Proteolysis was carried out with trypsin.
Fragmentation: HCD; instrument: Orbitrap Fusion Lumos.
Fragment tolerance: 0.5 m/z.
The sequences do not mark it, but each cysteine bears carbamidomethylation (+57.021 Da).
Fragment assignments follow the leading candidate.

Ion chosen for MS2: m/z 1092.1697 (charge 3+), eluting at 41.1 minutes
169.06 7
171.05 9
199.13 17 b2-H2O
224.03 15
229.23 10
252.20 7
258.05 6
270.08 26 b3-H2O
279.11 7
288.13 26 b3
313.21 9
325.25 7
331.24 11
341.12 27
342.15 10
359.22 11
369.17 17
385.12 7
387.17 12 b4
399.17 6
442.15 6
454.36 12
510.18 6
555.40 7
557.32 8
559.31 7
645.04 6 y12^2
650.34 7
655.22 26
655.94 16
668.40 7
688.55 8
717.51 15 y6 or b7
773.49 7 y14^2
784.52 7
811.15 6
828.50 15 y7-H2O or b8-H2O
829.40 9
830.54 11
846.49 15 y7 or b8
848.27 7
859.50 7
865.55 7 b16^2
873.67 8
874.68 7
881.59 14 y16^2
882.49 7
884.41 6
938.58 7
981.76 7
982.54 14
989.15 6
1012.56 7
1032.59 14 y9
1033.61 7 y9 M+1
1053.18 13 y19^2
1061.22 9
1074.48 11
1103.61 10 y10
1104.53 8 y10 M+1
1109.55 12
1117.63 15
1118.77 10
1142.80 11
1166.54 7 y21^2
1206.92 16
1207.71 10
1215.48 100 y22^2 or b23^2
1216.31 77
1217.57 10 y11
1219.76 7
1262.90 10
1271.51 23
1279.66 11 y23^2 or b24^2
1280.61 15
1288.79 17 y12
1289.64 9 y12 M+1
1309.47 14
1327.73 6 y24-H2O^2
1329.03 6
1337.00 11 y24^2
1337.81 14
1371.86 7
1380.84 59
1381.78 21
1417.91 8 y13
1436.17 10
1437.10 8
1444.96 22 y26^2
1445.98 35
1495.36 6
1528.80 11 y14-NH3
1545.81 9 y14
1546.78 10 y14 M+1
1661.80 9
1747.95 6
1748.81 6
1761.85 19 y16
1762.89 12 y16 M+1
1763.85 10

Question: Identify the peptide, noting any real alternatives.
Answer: ESAVESNEPVQETITDQEANAGEEGERVEK
ID confidence: firm, 99%

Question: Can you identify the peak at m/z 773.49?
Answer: The signal at m/z 773.49 is annotated y14^2: the last 14 residues (QEANAGEEGERVEK), charge 2+.

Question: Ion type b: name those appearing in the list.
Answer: b3, b4 and b16.

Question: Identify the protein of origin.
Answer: Adenosine transporter, putative (Tb09.160.5480, Q38EK0), residues 232 to 261.